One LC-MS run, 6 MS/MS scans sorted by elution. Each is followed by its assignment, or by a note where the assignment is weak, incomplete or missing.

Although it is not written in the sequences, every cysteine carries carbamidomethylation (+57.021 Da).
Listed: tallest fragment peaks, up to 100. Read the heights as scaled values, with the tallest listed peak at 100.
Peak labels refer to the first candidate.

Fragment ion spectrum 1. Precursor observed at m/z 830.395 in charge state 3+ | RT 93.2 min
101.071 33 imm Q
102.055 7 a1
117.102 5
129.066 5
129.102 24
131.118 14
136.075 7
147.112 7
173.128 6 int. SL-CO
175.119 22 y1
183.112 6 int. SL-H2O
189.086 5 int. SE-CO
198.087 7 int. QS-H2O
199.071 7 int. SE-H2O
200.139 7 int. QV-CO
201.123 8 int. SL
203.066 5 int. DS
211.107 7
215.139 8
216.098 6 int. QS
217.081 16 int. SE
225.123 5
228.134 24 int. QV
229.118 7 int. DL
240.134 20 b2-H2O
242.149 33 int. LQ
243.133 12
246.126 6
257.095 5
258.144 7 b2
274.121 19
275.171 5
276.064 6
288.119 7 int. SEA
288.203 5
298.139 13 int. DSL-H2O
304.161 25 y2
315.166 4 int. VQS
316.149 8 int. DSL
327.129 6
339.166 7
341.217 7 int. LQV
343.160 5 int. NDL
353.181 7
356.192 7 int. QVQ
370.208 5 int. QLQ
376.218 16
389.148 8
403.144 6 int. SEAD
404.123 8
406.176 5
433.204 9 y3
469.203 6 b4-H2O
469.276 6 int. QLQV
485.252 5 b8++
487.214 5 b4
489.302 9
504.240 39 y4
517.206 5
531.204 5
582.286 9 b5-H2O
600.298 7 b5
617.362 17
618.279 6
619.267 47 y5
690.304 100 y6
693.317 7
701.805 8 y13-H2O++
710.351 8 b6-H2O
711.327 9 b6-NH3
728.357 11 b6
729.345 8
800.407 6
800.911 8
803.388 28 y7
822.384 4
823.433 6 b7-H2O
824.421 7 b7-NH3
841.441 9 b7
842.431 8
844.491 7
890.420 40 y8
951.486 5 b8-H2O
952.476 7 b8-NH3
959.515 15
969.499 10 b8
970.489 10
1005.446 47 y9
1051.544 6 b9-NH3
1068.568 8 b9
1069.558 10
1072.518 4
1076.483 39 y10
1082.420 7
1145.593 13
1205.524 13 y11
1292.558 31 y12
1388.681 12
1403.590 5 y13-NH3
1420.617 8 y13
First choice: EKNDLQLQVQSEADSLADAEER isolated at M+1
Certainty: probable, 85%
Modified residues: none | Molecular formula: C101H166N30O43 | Intensity explained: 70% | From protein: Myosin-8 (MYH8, P13535)

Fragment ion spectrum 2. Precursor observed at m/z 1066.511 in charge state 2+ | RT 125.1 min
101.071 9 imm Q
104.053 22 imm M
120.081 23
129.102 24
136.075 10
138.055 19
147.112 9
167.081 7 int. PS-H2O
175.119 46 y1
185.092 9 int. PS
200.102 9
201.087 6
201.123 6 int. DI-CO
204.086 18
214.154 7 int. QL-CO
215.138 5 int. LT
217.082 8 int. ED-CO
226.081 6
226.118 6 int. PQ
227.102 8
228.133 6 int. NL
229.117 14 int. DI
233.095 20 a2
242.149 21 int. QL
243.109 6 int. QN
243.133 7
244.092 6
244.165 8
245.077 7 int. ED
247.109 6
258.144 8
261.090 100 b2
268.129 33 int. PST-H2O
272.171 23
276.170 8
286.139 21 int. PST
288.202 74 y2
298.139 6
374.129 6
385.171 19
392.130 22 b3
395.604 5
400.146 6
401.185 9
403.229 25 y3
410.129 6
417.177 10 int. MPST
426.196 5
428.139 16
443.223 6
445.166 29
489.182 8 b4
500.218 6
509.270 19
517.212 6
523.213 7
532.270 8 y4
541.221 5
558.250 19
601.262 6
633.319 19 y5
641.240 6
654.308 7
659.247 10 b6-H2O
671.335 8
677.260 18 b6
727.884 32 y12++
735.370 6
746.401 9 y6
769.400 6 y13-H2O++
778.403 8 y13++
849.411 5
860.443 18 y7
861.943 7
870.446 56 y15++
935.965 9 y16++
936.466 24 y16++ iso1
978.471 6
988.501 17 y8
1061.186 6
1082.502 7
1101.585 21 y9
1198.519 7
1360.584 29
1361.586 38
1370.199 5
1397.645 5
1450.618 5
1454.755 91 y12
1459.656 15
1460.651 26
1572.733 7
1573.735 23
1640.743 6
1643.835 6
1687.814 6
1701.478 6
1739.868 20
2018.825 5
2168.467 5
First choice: MEMPSTPQQLQNLTEDIR isolated at M+1
Certainty: probable, 90%
Modified residues: none | Molecular formula: C88H147N25O32S2 | Intensity explained: 56% | From protein: Laminin subunit beta-1 (LAMB1, P07942)

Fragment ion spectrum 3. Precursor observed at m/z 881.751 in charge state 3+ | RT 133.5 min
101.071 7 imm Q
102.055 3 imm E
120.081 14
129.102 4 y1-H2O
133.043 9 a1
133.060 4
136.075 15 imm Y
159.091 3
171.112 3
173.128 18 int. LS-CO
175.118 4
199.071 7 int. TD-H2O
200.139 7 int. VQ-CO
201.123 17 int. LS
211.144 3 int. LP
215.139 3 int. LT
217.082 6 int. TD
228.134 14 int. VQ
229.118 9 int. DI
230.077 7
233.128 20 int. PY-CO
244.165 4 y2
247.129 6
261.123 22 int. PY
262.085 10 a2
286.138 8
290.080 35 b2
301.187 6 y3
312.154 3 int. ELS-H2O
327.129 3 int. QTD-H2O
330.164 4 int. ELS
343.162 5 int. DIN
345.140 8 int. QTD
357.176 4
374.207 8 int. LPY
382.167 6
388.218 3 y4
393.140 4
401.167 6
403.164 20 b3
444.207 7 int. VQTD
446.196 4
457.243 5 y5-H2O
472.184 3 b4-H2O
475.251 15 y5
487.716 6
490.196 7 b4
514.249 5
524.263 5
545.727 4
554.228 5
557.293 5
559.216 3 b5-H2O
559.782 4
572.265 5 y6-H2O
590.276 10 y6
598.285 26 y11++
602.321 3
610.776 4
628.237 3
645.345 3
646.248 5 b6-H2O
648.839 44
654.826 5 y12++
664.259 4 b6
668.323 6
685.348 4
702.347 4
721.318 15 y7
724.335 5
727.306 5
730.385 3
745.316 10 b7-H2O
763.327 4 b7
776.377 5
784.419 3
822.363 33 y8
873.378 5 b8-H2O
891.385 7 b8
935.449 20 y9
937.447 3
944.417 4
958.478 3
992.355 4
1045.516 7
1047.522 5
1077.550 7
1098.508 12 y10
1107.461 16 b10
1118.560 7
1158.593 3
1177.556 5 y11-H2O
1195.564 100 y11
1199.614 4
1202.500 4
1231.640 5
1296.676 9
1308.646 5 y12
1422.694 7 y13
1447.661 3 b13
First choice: CELSSSVQTDINLPYLTMDSSGPK isolated at M+1
Certainty: probable, 90%
Modified residues: only the fixed ones | Molecular formula: C111H180N28O42S2 | Intensity explained: 70% | From protein: Stress-70 protein, mitochondrial (HSPA9, P38646)

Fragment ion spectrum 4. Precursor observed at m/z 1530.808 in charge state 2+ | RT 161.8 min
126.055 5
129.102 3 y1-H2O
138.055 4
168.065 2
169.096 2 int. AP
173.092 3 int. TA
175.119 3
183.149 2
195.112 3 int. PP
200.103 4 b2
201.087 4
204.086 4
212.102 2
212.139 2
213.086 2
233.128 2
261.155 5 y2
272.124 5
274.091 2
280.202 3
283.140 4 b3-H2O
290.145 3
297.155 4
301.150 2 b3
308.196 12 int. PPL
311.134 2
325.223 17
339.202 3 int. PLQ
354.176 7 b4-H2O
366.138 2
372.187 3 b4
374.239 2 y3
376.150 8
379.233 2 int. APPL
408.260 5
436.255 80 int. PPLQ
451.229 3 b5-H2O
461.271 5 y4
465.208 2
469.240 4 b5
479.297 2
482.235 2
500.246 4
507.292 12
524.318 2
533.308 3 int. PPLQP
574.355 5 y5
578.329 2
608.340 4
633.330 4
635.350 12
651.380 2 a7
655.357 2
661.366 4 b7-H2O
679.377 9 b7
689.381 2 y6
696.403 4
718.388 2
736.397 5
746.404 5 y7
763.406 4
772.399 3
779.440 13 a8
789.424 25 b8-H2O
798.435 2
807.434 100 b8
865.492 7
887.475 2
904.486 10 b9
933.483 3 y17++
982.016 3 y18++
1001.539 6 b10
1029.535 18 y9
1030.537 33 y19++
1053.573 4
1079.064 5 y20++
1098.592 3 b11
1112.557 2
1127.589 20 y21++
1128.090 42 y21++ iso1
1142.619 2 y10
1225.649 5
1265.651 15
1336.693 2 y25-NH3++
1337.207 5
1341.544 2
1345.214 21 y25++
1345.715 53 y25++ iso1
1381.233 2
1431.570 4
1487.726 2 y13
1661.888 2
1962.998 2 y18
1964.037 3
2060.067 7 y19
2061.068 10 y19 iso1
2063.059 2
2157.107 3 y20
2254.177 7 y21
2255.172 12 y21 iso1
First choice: AQTAPPLQPPPPPPALSEELPWGDLSLNK
Certainty: secure, 99%
Modified residues: none | Molecular formula: C141H218N34O42 | Intensity explained: 74% | From protein: Junctional sarcoplasmic reticulum protein 1 (JSRP1, Q96MG2)

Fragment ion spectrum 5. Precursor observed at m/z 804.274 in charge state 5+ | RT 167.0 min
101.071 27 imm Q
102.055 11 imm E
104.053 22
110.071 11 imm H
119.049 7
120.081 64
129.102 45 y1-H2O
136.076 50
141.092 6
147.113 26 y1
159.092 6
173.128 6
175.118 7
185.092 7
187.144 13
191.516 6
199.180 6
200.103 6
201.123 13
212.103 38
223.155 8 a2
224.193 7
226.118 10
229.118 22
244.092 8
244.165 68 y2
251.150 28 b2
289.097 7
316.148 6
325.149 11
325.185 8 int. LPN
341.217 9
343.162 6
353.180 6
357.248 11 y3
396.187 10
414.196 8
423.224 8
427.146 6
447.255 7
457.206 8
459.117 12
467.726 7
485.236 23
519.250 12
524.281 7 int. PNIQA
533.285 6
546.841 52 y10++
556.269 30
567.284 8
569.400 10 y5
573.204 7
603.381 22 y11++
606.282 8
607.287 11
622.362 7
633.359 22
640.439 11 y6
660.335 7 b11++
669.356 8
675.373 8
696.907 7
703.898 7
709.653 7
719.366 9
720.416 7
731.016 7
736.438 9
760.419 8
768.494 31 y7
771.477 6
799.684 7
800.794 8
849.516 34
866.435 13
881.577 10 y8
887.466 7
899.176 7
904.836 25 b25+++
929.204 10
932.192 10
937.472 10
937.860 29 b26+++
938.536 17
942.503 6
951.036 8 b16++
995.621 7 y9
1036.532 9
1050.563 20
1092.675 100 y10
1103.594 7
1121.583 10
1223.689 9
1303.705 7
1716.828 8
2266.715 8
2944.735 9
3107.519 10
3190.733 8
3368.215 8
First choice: HLQLAIRNDEELNKLLGKVTIAQGGVLPNIQAVLLPK isolated at M+1
Certainty: probable, 90%
Modified residues: none | Molecular formula: C181H311N51O51 | Intensity explained: 39%

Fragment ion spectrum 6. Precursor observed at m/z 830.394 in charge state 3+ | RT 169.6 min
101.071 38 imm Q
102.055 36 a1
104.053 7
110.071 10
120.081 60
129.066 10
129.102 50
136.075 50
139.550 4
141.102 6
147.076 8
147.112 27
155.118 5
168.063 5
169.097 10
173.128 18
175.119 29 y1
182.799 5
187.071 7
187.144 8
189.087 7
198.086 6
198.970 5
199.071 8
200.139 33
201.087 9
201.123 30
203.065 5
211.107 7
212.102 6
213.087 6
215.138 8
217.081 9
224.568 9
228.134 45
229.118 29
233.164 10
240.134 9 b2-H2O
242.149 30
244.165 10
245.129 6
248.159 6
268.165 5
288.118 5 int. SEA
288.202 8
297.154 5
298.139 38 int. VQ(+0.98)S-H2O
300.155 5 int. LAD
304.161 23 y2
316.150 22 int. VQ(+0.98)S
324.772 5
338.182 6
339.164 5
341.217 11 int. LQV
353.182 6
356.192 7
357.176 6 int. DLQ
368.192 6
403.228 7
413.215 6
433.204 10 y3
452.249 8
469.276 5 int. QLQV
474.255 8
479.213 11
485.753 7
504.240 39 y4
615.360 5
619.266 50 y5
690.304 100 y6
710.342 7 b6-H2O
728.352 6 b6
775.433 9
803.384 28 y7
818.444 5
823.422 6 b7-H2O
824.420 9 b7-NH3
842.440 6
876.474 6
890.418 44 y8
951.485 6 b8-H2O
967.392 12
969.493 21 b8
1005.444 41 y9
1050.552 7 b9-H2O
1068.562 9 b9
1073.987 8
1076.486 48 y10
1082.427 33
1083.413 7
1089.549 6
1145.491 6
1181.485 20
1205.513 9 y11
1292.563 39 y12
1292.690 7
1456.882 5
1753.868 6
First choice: EKNDLQLQVQ(+0.98)SEADSLADAEER
Certainty: uncertain, 50%
Runners-up: EKNDLQLQVQSEADSLADAEER isolated at M+1 [uncertain, 50%]
Either deamidation, or the instrument picked a heavier isotope.
From protein: Myosin-8 (MYH8, P13535)

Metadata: In terms of species, the sample is from Homo sapiens. Sample conditions: method: strong cation exchange fractionation; extract: strong cation exchange peptide fraction; fraction: SCX fraction 3. The protein sample was treated with trypsin for digestion. These are HCD spectra.